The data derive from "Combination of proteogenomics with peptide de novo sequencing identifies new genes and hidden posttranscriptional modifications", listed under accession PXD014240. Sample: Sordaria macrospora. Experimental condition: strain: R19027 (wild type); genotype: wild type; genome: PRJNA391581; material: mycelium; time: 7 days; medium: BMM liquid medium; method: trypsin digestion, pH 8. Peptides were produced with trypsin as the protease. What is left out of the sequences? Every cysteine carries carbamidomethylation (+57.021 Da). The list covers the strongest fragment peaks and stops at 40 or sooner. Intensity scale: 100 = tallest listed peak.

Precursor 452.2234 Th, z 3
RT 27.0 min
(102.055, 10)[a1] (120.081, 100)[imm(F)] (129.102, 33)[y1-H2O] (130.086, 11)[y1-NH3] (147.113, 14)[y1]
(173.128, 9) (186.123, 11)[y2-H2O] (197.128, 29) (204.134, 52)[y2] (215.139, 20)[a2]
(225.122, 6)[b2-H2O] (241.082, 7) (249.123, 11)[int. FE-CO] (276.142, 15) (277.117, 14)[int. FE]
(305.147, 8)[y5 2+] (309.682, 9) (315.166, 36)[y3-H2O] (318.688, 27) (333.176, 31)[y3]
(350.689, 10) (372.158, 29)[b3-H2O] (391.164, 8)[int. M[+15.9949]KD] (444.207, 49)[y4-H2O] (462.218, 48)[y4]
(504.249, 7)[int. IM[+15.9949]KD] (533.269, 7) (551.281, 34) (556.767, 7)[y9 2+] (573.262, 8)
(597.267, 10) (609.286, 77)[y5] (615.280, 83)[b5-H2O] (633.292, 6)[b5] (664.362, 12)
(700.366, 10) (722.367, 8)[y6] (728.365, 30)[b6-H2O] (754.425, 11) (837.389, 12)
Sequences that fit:
1. EIM[+15.9949]KDIFEEGK [secure]
Monoisotopic mass: 1353.6486 Da | Precursor mass error: -0.2 ppm | Matched intensity: 77% | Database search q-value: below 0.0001 | Source protein: 6-phosphogluconolactonase (SMACR_00174, A0A8S8ZIU3) | Position in protein: 215-225 | Observed mass: 1353.648 Da | Residues the ladder does not order: E1-I2, M3-D5